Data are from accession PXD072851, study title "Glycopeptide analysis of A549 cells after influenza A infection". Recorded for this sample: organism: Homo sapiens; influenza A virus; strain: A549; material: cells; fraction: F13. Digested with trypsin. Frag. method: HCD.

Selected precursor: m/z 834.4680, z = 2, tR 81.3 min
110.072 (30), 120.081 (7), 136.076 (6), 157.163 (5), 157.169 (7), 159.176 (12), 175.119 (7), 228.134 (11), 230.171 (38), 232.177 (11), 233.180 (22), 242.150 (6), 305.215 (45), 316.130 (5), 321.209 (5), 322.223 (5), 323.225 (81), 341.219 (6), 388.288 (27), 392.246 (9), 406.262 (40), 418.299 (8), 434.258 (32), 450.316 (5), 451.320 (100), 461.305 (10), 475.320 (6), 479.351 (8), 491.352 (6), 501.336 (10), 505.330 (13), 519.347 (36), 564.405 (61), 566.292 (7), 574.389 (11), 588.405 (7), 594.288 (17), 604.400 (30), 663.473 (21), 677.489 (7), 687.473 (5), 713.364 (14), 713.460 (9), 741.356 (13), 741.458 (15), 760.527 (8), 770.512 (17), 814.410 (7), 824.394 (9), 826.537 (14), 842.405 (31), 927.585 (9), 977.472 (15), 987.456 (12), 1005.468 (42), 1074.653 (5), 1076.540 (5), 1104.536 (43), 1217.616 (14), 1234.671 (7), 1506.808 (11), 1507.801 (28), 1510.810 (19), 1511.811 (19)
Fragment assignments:
  120.081 Imm-F
  136.076 Imm-Y
  305.215 tag ion
  406.262 a1+
  434.258 b1+
  451.320 y1+
  564.405 y2+
  566.292 a2+
  594.288 b2+
  663.473 y3+
  713.364 a3+
  741.356 b3+
  814.410 a4+
  824.394 b4-H2O+
  826.537 y4+
  842.405 b4+
  927.585 y5+
  977.472 a5+
  987.456 b5-H2O+
  1005.468 b5+
  1074.653 y6+
  1076.540 a6+
  1104.536 b6+
  1217.616 b7+
Putative peptide: (+304.21)-EC(+57.02)FTYVLK(+304.21)
Estimated probability: 0.99
Calculated mass: 1666.9250 Da; Share of listed intensity explained: 49%; Backbone bonds with an ion: 7 of 7; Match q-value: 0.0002; Protein's organism: Homo sapiens; Stretches of unproven order: none